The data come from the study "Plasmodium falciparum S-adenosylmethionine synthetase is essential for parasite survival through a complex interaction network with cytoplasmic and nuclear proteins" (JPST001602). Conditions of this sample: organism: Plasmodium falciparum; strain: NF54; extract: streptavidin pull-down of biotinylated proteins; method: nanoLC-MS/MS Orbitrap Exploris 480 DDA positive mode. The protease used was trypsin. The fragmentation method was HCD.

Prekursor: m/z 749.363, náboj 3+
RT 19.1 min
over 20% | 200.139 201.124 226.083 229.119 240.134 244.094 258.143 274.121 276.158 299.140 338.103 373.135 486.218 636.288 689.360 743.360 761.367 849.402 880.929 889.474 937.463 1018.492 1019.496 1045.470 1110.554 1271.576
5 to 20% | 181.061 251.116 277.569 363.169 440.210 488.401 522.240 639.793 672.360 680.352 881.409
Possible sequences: {"ENEIEKENEIEKENEIEK": "90%"}
Modified residues: none
Matched intensity: 36%
Bonds covered: 8 of 17
Residues whose order the peaks leave open: E1-N2, E5-K6, E7-I10, E13-I16, E17-K18
Peak annotations: {"b6": 743.360, "b3": 373.135, "b2-H2O": 226.083, "b2": 244.094, "y2": 276.158, "y2-H2O": 258.143, "y6": 761.367, "y7": 889.474, "y14++": 880.929, "y15++": 937.463, "y8 13C": 1019.496, "y8": 1018.492, "b4": 486.218}